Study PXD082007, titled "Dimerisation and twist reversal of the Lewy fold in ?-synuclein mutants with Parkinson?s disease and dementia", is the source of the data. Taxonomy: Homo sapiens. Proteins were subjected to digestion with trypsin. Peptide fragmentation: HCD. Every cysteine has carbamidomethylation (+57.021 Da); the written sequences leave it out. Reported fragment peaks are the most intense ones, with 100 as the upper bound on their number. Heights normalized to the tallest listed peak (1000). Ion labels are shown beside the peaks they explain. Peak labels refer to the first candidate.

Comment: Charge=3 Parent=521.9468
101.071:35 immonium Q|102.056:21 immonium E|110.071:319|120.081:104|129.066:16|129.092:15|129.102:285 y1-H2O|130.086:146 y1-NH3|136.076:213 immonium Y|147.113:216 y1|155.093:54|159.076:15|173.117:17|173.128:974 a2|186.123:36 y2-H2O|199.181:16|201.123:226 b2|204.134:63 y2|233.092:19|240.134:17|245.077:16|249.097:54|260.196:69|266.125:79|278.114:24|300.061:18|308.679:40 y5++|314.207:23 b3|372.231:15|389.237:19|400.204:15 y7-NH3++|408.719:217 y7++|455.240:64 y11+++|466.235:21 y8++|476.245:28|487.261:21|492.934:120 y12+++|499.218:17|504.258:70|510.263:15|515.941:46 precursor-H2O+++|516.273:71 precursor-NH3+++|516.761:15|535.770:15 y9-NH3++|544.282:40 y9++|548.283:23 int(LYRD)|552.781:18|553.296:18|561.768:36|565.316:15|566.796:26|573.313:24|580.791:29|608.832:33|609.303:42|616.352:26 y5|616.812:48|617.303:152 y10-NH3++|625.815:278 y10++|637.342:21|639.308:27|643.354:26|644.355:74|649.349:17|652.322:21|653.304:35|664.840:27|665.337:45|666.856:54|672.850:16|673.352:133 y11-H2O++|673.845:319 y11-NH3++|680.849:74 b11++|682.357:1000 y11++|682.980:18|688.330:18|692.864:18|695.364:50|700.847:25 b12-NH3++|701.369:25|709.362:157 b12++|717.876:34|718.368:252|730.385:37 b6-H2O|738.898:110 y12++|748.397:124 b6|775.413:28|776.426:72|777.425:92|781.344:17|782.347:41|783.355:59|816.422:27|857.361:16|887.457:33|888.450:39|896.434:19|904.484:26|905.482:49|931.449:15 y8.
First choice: SLLYRDAERQQGK
How sure: 99%
Elemental formula: C66H110N22O22
Error: +1.3 ppm
From protein: Ras-related protein Rab-33A (RAB33A, Q14088)
Precursor neutral mass: 1562.819 Da